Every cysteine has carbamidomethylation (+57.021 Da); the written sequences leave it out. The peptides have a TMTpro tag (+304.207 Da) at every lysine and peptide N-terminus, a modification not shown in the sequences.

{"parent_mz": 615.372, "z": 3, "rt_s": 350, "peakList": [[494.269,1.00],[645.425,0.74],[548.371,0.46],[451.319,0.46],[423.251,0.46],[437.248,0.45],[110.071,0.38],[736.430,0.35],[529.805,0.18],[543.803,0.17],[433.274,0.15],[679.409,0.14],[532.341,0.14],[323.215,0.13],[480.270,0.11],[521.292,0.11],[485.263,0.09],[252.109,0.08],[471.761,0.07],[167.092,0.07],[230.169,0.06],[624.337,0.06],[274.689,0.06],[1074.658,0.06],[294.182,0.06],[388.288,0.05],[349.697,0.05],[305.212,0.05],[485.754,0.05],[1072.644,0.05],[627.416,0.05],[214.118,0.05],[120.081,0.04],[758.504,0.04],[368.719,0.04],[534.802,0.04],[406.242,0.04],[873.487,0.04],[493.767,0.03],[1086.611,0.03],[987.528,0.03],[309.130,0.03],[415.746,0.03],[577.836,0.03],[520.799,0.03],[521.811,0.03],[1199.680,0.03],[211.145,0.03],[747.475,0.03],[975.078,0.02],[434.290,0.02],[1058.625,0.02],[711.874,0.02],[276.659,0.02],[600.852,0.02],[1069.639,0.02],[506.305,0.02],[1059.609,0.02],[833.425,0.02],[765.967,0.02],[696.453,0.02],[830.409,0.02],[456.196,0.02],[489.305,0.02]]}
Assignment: QVFGHNVIPPK
Confidence: 0.99
Share of listed intensity explained: 73%
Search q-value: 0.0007
Protein match: Plasma membrane calcium-transporting ATPase 4 (ATP2B4, P23634)
Protein positions: 78-88
Measured neutral mass: 1843.094 Da
Order not shown by the fragments: none
Fragment assignments: Imm-H at 110.071; Imm-F at 120.081; internal-IP at 211.145; internal-NV at 214.118; internal-HN at 252.109; y2(2+) at 274.689; cleaved tag at 305.212; internal-GHN at 309.130; y3(2+) at 323.215; b1 at 433.274; y1-NH3 at 434.290; b5(2+) at 437.248; y1 at 451.319; internal-FGHN at 456.196; b6-H2O(2+) at 485.263; b6-NH3(2+) at 485.754; b6(2+) at 494.269; b2 at 532.341; b7-H2O(2+) at 534.802; b7(2+) at 543.803; y2 at 548.371; y3-H2O at 627.416; y3 at 645.425; b3 at 679.409; b4 at 736.430; y4 at 758.504; b5 at 873.487; b6 at 987.528; b8 at 1199.680

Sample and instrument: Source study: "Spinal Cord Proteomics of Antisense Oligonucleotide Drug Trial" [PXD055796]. Species sampled: Homo sapiens. The sample: run type: fraction series; material: spinal cord tissue; extract: high-pH reversed-phase peptide fraction; fraction: 23. Proteins were proteolysed with trypsin. The instrument was Orbitrap Astral, and the fragmentation method was HCD.